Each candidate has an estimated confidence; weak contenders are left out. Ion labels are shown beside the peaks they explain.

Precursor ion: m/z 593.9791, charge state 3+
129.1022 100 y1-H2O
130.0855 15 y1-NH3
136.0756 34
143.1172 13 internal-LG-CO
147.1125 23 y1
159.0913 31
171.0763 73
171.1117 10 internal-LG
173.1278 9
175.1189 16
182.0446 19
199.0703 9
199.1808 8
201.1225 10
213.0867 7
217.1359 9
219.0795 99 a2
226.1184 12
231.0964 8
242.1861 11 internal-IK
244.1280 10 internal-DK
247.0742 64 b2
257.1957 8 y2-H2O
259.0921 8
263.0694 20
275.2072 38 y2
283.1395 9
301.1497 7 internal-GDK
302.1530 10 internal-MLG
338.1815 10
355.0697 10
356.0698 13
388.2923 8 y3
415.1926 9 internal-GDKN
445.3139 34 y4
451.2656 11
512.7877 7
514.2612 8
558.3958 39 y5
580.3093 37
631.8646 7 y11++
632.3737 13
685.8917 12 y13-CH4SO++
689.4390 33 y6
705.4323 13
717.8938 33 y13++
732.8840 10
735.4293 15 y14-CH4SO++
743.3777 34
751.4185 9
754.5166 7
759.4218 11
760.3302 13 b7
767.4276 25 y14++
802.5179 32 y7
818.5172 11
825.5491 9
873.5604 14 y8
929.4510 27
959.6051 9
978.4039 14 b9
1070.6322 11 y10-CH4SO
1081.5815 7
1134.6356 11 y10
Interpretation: DMVGDKNM(ox)ALMLGIKK
Probability: 99%
PTMs: oxidation on M8
Precursor mass error: +3.5 ppm
Matched intensity: 57%
Bond coverage: 13 of 15
From protein: Putative glycolate oxidase, subunit GlcD (HMP0721_1530, E6MHP5)
Neutral mass: 1778.915 Da

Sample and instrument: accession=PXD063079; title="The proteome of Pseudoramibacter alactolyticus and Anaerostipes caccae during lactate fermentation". The study's record names Anaerostipes caccae and Pseudoramibacter alactolyticus. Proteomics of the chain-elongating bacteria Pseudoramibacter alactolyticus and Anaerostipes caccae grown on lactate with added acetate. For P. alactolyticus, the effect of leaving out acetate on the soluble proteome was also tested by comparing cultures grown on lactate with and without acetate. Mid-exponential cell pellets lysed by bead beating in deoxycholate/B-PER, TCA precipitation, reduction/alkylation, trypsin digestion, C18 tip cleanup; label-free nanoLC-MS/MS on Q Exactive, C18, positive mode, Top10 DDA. Sample conditions: material: cells; time: mid-exponential phase. The digesting enzyme was trypsin. Fragmentation: HCD; instrument: Q Exactive.